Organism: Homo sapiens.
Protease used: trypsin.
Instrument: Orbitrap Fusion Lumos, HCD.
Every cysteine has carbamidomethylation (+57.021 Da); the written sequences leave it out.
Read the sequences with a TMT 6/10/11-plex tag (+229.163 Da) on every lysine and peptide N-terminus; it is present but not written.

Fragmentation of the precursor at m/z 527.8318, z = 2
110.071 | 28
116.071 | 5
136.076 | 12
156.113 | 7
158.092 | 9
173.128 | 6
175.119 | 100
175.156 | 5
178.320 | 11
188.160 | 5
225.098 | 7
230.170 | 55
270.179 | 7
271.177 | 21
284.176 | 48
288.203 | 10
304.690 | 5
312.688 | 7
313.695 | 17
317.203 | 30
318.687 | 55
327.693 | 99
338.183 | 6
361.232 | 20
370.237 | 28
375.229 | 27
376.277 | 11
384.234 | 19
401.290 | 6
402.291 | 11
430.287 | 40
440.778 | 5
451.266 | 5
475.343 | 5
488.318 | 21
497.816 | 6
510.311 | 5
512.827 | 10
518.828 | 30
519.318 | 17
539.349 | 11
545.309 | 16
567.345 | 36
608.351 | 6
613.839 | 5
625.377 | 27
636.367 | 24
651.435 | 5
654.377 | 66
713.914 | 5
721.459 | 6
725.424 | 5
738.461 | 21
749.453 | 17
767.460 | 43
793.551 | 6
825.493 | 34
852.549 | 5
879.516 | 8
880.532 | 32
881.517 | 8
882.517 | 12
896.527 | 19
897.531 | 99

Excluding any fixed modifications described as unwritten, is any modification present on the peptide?
No, none.

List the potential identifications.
{"SLHSIIR": "very strong, 99%"}

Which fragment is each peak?
ion	m/z
y1	175.12
y2	288.20
y3	401.29
y4	488.32
y5	625.38
y6	738.46
b1	317.20
b2	430.29
b3	567.35
b4	654.38
b4^2	327.69
b5	767.46
b5^2	384.23
b6^2	440.78
y1-NH3	158.09
y2-NH3	271.18
y5-NH3	608.35
b4-H2O	636.37
b4-H2O^2	318.69
b5-H2O	749.45
b5-H2O^2	375.23
a2	402.29
a3	539.35
parent-H2O^2	518.83
parent-NH3^2	519.32
int HS	225.10
int LHS	338.18
int LHSI	451.27
imm H	110.07
cleaved tag	230.17

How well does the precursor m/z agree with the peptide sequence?
Using the theoretical m/z of 527.8322, one obtains an error of -0.7 ppm.